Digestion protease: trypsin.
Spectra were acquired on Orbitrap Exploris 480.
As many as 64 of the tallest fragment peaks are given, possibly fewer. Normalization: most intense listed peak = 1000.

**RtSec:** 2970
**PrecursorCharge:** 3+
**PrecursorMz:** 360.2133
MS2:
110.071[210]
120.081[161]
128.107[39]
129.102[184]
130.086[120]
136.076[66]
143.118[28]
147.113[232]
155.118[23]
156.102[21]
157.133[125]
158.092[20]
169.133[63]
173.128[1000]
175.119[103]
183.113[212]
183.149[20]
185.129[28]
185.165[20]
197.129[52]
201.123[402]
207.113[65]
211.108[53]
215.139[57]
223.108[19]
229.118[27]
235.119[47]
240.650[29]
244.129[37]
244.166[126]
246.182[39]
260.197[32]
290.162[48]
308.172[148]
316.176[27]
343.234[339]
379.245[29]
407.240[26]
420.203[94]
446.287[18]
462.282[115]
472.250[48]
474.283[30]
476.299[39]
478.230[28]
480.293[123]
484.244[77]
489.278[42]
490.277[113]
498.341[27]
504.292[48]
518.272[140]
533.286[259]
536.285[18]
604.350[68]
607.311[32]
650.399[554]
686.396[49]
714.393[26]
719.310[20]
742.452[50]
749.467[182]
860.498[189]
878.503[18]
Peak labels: y(1) 147.113 | y(2) 246.182 | y(3) 343.234 | y(4) 480.293 | y(4)++ 240.650 | y(6) 650.399 | y(7) 749.467 | y(8) 878.503 | b(2) 201.123 | y(1)-H2O 129.102 | y(1)-NH3 130.086 | y(4)-H2O 462.282 | y(8)-H2O 860.498 | b(2)-H2O 183.113 | a(2) 173.128 | int PV-CO 169.133 | int PV 197.129 | int EV-H2O 211.108 | int EV 229.118 | int HP 235.119 | int GLH 308.172 | int VGLH 407.240 | imm(H) 110.071
Interpretation: SLEVGLHPVK (0.99)
Modified residues: none | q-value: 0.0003 | Order not shown by the fragments: S1-L2, G5-L6